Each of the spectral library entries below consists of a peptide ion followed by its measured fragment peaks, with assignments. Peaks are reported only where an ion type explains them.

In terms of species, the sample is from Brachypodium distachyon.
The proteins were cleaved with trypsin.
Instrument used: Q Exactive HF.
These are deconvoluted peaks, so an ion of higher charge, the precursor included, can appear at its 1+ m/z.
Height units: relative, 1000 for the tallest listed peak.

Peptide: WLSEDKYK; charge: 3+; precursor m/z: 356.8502
-----
129.102 [1000] y1-H2O
130.087 [209] y1-NH3
136.076 [755] Imm-Y
147.113 [259] y1
159.092 [476] Imm-W
272.173 [85] a2
310.176 [210] y2
553.297 [91] y4
682.339 [71] y5
769.373 [229] y6
-----
Certainty: 99%